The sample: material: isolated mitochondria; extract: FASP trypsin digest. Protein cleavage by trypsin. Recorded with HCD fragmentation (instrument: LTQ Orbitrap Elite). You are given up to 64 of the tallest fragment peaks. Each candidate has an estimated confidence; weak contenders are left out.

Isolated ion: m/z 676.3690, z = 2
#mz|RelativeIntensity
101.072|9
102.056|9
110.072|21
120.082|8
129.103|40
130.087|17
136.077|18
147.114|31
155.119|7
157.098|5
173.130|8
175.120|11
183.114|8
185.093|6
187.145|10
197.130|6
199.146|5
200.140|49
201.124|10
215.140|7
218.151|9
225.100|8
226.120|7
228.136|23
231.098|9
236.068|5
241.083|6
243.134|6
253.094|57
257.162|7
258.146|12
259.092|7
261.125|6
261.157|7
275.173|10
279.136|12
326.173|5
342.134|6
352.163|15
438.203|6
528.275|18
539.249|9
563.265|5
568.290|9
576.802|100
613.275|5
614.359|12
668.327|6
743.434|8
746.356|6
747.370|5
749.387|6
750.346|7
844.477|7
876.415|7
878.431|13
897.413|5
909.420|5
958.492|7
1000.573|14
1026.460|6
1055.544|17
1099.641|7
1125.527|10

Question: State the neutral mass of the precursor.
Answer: The expression (m/z − 1.00728) × 2 evaluates to 1350.723 Da.

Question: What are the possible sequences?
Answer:
1. DHVGVTPVESLAK (prob. 99%)

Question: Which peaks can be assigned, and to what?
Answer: 253.094 (b2); 200.140 (y2-18); 129.103 (y1-18); 147.114 (y1); 110.072 (imm. H); 130.087 (y1-17); 352.163 (b3); 1000.573 (y10); 258.146 (internal GVT); 201.124 (y2-17); 218.151 (y2); 102.056 (imm. E); 225.100 (a2); 743.434 (y7); 1099.641 (y11); 844.477 (y8); 326.173 (internal PVE)
Likely co-fragmented peptide: NIVEFHSDYTK, charge 2, m/z 676.83; its peaks: 228.136 (b2); 750.346 (y6); 897.413 (y7); 1026.460 (y8); 1125.527 (y9)